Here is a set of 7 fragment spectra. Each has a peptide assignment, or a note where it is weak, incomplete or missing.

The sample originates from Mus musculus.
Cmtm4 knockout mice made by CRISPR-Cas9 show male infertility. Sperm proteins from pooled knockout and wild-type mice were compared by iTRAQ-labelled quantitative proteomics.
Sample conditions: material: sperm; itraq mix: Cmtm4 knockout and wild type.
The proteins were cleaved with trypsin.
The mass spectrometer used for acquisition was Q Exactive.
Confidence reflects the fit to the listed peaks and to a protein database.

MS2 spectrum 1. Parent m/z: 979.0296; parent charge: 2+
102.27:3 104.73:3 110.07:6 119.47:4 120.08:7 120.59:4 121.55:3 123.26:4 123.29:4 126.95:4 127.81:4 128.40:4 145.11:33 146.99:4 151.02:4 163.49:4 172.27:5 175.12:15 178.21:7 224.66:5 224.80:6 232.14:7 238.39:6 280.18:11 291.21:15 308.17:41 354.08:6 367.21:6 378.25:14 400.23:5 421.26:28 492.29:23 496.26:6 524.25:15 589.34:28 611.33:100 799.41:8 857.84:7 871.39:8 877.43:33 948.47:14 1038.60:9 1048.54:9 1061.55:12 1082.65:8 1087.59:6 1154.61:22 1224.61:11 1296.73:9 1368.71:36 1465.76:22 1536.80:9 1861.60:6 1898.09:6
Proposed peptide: (+144.10)-YLAPTILTDVDPNSK(+144.10) with a sodium ion in place of a proton (+21.982 Da); the site is not settled
Estimated confidence: 0.90
Competing matches: none
Peak assignments:
- 145.11: tag ion
- 280.18: a1
- 291.21: y1
- 308.17: b1
- 378.25: y2
- 421.26: b2
- 492.29: b3
- 589.34: b4
- 1154.61: b9
- 1368.71: b11
- 1465.76: b12
- 1536.80: y13

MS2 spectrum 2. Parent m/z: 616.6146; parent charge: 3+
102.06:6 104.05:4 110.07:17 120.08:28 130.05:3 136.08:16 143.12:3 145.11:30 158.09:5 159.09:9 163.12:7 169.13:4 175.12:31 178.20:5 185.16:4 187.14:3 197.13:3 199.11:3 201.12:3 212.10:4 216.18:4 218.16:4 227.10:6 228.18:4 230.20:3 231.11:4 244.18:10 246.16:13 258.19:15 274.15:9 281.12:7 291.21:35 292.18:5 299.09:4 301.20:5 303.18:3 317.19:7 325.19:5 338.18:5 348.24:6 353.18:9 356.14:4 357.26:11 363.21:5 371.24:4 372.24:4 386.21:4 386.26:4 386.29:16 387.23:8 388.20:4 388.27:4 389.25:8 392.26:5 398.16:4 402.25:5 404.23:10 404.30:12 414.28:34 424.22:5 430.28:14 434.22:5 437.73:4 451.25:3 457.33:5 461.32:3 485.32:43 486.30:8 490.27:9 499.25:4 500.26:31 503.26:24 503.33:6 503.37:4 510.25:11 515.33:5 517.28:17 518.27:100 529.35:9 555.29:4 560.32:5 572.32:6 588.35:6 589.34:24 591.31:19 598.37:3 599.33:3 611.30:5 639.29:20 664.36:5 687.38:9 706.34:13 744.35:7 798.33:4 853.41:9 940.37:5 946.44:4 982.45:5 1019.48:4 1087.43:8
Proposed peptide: (+144.10)-FAM(+15.99)EPEEFDSDTLR picked at isotope +1
Estimated confidence: 0.99
Competing matches: none
Molecular formula: C77[13C]3H119N18[15N]O29S
Bond coverage: 10 of 13
Peak assignments:
- 102.06: imm. E
- 104.05: imm. M
- 120.08: imm. F
- 145.11: tag ion
- 158.09: y1-NH3
- 175.12: y1
- 292.18: b1
- 363.21: b2
- 371.24: y3-H2O
- 389.25: y3
- 510.25: b3
- 591.31: y5
- 611.30: a4
- 639.29: b4
- 706.34: y6
- 853.41: y7
- 982.45: y8

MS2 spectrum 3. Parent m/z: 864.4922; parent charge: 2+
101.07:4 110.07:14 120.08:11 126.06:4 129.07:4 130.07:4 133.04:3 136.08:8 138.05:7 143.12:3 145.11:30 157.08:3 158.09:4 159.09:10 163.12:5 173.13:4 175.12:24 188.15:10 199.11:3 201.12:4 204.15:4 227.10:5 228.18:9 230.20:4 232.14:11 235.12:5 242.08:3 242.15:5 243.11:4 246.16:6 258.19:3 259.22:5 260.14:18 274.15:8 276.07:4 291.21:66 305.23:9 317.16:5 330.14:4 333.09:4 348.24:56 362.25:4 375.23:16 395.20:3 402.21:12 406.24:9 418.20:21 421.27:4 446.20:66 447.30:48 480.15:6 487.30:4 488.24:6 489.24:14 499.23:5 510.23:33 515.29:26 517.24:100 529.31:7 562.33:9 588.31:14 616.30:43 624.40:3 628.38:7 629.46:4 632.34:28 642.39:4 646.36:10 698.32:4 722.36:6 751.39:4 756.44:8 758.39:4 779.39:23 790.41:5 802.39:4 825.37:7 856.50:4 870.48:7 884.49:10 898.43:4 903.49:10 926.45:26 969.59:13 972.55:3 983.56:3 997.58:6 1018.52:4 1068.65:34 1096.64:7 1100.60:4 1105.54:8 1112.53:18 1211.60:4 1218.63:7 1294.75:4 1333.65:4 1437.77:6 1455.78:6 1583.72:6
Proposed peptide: no peptide assigned

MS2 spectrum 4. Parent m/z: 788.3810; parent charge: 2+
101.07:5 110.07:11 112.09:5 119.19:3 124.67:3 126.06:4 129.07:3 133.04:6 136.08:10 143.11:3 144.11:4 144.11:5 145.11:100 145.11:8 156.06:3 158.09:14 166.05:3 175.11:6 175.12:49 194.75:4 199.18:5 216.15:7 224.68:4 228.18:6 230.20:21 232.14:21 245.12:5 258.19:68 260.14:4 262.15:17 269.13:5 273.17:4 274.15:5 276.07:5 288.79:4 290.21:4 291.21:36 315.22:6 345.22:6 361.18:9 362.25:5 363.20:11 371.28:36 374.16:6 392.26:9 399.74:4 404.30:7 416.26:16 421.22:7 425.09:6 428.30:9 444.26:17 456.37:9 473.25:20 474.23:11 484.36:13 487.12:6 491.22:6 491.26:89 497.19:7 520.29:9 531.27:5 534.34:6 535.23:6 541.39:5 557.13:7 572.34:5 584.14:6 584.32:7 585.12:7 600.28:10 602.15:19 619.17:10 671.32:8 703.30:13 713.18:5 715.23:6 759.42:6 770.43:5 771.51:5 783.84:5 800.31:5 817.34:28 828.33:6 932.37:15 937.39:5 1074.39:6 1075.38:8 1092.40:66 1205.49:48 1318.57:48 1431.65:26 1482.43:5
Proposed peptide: (+144.10)-ILIC(+57.02)DNN(-17.03)DQTSR
Estimated confidence: 0.50
Competing matches: (+144.10)-ILIC(+57.02)DN(-17.03)NDQTSR (prob. 0.25)
These differ only in where the modification sits.
Peak assignments (best match):
- 101.07: imm. Q
- 112.09: imm. R-NH3
- 133.04: imm. C(cam)
- 145.11: tag ion
- 158.09: y1-NH3
- 175.12: y1
- 230.20: a1
- 245.12: y2-NH3
- 258.19: b1
- 262.15: y2
- 276.07: int C(+57.02)D
- 363.20: y3
- 371.28: b2
- 456.37: a3
- 473.25: y4-H2O
- 474.23: y4-NH3
- 484.36: b3
- 487.12: int C(+57.02)DNN(-17.03)
- 491.26: y4
- 703.30: y6
- 759.42: b5
- 800.31: y7-NH3
- 817.34: y7
- 932.37: y8
- 1074.39: y9-H2O
- 1075.38: y9-NH3
- 1092.40: y9
- 1205.49: y10
- 1318.57: y11

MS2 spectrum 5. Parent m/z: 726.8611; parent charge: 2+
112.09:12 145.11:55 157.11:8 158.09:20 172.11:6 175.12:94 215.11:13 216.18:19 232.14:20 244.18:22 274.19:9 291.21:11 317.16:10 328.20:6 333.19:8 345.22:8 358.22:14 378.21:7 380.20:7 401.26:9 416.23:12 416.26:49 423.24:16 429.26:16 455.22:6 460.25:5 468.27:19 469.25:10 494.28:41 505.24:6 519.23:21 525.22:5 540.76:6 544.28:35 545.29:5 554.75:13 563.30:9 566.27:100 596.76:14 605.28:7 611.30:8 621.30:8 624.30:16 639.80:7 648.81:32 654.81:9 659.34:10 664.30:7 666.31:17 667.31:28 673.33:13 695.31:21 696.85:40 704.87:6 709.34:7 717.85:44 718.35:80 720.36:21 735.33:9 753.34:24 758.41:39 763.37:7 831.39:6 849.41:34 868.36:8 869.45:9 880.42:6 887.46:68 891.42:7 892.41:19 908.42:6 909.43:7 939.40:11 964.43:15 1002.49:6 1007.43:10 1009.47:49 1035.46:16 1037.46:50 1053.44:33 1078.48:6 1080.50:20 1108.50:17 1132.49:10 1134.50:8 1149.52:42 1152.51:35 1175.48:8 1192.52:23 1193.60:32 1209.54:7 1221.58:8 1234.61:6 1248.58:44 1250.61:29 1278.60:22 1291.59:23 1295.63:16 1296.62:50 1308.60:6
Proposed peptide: (+144.10)-VNADEVGGEALGR with a sodium ion in place of a proton (+21.982 Da); the site is not settled
Estimated confidence: 0.90
Competing matches: none
Peak assignments:
- 112.09: imm. R-NH3
- 145.11: tag ion
- 157.11: y1-H2O
- 158.09: y1-NH3
- 175.12: y1
- 215.11: y2-NH3
- 216.18: a1
- 232.14: y2
- 244.18: b1
- 328.20: y3-NH3
- 345.22: y3
- 358.22: b2
- 401.26: a3
- 416.26: y4
- 429.26: b3
- 566.27: b4
- 596.76: y12-NH3(2+)
- 605.28: y12(2+)
- 659.34: y7
- 667.31: a5
- 695.31: b5
- 717.85: parent-H2O(2+)
- 718.35: parent-NH3(2+)
- 758.41: y8
- 869.45: y9-H2O
- 880.42: a8
- 887.46: y9
- 908.42: b8
- 1007.43: y10-NH3
- 1009.47: a9
- 1037.46: b9
- 1078.48: y11-NH3
- 1080.50: a10
- 1108.50: b10
- 1192.52: y12-NH3
- 1209.54: y12
- 1221.58: b11
- 1250.61: a12
- 1278.60: b12

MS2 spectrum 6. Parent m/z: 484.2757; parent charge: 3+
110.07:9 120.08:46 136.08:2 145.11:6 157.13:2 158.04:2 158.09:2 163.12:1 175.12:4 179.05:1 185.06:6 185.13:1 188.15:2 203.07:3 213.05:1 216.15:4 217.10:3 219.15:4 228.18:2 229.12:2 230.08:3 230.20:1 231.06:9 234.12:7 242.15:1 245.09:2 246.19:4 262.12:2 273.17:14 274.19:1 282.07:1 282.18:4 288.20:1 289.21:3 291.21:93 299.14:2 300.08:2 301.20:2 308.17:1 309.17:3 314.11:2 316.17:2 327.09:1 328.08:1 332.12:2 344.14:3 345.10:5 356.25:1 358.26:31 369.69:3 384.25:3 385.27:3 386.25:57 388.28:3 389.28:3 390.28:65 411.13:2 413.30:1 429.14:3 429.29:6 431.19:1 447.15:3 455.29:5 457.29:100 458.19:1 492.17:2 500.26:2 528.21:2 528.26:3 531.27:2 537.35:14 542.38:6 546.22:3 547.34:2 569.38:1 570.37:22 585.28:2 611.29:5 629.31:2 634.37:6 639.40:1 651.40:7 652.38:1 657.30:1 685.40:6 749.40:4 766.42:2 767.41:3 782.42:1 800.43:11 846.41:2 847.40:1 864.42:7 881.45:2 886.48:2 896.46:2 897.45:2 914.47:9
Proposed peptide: (+144.10)-AGIALN(+0.98)DNFVK(+144.10)
Estimated confidence: 0.99
Competing matches: none
Molecular formula: C60[13C]6H107N15[15N]2O19
Bond coverage: 10 of 10
Peak assignments:
- 120.08: imm. F
- 145.11: tag ion
- 157.13: int IA-CO
- 185.13: int IA
- 188.15: a1
- 203.07: int N(+0.98)D-CO
- 216.15: b1
- 229.12: int LN(+0.98)
- 230.08: int DN
- 231.06: int N(+0.98)D
- 234.12: int NF-CO
- 242.15: int GIA
- 262.12: int NF
- 273.17: b2
- 274.19: y1-NH3
- 291.21: y1
- 344.14: int LN(+0.98)D
- 345.10: int N(+0.98)DN
- 358.26: a3
- 386.25: b3
- 390.28: y2
- 429.29: a4
- 457.29: b4
- 458.19: int LN(+0.98)DN
- 492.17: int N(+0.98)DNF
- 537.35: y3
- 542.38: a5
- 570.37: b5
- 634.37: y4-NH3
- 651.40: y4
- 685.40: b6
- 749.40: y5-NH3
- 766.42: y5
- 782.42: b7-H2O
- 800.43: b7
- 864.42: y6-NH3
- 881.45: y6
- 886.48: a8
- 896.46: b8-H2O
- 897.45: b8-NH3
- 914.47: b8

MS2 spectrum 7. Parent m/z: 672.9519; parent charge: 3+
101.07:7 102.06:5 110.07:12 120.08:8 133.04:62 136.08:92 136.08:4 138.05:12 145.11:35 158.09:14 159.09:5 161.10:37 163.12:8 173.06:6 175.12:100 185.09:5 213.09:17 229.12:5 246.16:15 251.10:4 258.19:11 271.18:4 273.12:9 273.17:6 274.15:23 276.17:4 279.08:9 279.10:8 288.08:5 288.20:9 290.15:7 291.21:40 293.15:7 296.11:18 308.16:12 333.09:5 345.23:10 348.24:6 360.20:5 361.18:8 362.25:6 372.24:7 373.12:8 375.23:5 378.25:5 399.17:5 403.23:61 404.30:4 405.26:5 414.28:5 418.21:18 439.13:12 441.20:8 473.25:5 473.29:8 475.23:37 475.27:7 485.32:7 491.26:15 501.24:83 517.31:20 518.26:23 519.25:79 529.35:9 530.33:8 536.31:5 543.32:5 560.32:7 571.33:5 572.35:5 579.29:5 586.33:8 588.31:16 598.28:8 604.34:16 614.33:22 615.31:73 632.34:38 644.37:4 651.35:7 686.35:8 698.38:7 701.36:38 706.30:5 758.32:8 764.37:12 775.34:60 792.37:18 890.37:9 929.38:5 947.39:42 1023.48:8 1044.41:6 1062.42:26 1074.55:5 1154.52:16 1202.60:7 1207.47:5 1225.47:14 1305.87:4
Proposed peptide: (+144.10)-ESGTIC(+57.02)YN(+0.98)GDC(+57.02)PDLDR
Estimated confidence: 0.99
Competing matches: none
Molecular formula: C78[13C]3H125N22[15N]O33S2
Bond coverage: 15 of 15
Peak assignments:
- 102.06: imm. E
- 133.04: imm. C(cam)
- 136.08: imm. Y
- 145.11: tag ion
- 158.09: y1-NH3
- 173.06: int N(+0.98)G
- 175.12: y1
- 185.09: int PD-CO
- 213.09: int PD
- 229.12: int DL
- 246.16: a1
- 251.10: int YN(+0.98)-CO
- 273.12: y2-NH3
- 274.15: b1
- 279.10: int YN(+0.98)
- 288.08: int N(+0.98)GD
- 290.15: y2
- 308.16: y5(2+)
- 333.09: int GDC(+57.02)
- 361.18: b2
- 373.12: int DC(+57.02)P
- 403.23: y3
- 418.21: b3
- 439.13: int C(+57.02)YN(+0.98)
- 441.20: int PDLD
- 491.26: a4
- 501.24: b4-H2O
- 518.26: y4
- 519.25: b4
- 598.28: y5-NH3
- 604.34: a5
- 614.33: b5-H2O
- 615.31: y5
- 632.34: b5
- 758.32: y6-NH3
- 764.37: a6
- 775.34: y6
- 792.37: b6
- 890.37: y7
- 929.38: y8-H2O
- 947.39: y8
- 1044.41: y9-H2O
- 1062.42: y9
- 1207.47: y10-H2O
- 1225.47: y10